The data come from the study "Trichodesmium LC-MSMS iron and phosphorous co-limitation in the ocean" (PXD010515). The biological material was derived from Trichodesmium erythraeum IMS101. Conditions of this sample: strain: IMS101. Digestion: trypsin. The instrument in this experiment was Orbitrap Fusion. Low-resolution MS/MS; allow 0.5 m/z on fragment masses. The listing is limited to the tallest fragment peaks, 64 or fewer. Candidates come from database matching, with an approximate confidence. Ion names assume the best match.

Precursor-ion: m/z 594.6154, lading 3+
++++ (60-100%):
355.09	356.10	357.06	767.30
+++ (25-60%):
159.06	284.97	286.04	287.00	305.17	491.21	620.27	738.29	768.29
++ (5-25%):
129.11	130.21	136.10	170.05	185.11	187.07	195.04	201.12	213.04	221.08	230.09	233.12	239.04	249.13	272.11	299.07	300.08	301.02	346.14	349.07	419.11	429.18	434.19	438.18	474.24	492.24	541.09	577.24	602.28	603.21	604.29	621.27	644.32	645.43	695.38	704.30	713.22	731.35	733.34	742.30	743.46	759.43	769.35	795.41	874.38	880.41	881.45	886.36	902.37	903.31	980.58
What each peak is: y3 305.17, y4 434.19, y5 491.21, y6 620.27, y7 767.30, y8 880.41, y12(2+) 713.22, y13(2+) 742.30, b3 357.06, b7 902.37, y1-H2O 129.11, y2-H2O 230.09, y6-H2O 602.28, y6-NH3 603.21, b5-H2O 577.24, a2 272.11, W immonium 159.06, y6+i 621.27
What it could be:
* WLGHTC[Carbamidomethyl]FLFEGEGTK - confident
Modified residues: carbamidomethylation on C6 | Error: +0.0 ppm | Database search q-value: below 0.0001 | Precursor neutral mass: 1780.824 Da